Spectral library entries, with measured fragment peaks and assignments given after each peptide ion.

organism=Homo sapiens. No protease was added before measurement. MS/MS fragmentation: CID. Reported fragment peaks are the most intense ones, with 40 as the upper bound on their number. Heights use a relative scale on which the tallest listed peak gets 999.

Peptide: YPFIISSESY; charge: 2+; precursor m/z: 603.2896
178.241 208
178.251 236
182.081 161 y1
269.113 325 y2
342.202 398
358.197 349
434.289 217
436.247 152
436.298 128
512.750 107
521.192 102
521.275 190 b4
529.186 132
538.215 243
562.284 108
562.788 924
568.307 162
572.221 978 y5
584.758 122
585.273 316
585.355 251
613.199 160
633.532 105
633.595 103
634.361 999 b5
657.161 141
685.302 148 y6
704.259 106
721.389 106 b6
849.327 556
862.324 290
863.326 545
928.483 101
936.437 142
937.466 527 b8
952.410 103
1024.498 989 b9
1039.439 158
1041.384 177
1075.418 278
Est. probability: 0.99

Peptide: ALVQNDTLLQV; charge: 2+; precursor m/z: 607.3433
178.248 40
228.134 190 y2-H2O
229.118 99 y2-NH3
233.150 50
242.150 176 int LQ
246.145 221 y2
284.197 90 b3
359.229 195 y3
412.255 108 b4
440.279 83
443.287 131
456.282 43 int TLLQ
472.313 86 y4
484.774 999
526.299 95 b5
532.203 52
539.799 73
540.292 176
541.208 269
548.804 731
571.309 41
573.361 97 y5
588.743 53
589.334 98
641.326 172 b6
685.352 87
688.388 63 y6
742.373 118 b7
770.224 241
802.430 125 y7
837.448 71 b8-H2O
838.433 107 b8-NH3
855.457 876 b8
930.489 169 y8
950.531 53 b9-H2O
951.516 121 b9-NH3
968.541 875 b9
980.361 135
998.580 95
1096.600 145 b10
Est. probability: 0.99